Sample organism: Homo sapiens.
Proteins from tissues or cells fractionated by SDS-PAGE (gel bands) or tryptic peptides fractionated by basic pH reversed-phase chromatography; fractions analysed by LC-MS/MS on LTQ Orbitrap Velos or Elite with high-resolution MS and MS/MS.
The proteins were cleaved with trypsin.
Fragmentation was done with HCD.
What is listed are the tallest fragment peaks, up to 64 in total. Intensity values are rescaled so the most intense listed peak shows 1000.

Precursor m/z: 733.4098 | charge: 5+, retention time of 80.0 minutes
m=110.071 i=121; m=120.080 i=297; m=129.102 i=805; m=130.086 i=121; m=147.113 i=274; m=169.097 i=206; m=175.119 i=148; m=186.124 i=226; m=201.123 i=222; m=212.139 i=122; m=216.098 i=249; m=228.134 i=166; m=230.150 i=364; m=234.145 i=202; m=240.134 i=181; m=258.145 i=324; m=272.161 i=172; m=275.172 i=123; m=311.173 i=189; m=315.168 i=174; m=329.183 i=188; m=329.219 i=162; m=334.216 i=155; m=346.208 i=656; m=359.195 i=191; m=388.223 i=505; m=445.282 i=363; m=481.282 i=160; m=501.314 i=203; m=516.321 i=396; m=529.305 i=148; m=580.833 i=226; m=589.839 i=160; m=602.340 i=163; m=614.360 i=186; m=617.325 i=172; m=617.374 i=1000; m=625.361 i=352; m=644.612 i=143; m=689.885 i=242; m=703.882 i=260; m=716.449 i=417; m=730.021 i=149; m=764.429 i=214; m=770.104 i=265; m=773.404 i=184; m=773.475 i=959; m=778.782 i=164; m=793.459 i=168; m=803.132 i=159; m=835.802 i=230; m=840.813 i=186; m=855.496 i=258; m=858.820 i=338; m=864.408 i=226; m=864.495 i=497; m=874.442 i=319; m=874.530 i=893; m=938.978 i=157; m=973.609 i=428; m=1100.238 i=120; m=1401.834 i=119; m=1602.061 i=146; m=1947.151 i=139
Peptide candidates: {"TKEGVVHGVATVAEKTKEQVTNVGGAVVTGVTAVAQK": "90%"}
Elemental formula: C158H272N46O53; Calculated mass: 3662.0003 Da; Matched intensity: 42%; Bonds covered: 14 of 36; Protein: Alpha-synuclein (SNCA, P37840); Residues: 44-80; Species: Homo sapiens; Neutral mass: 3662.013 Da
Matched peaks: y6 = 617.374 | y1-18 = 129.102 | y3 = 346.208 | y7 = 716.449 | y5 = 516.321 | b2 = 230.150 | y4 = 445.282 | b13^2 = 625.361 | b5^2 = 258.145 | y1 = 147.113 | b14^2 = 689.885 | b12-18^2 = 580.833 | b3 = 359.195 | y3-17 = 329.183 | b6 = 614.360 | KEG internal = 315.168 | VAT internal = 272.161 | GVA internal = 228.134 | b12^2 = 589.839 | precursor-17^5 = 730.021 | y2 = 275.172 | b2-18 = 212.139 | y1-17 = 130.086 | immonium H = 110.071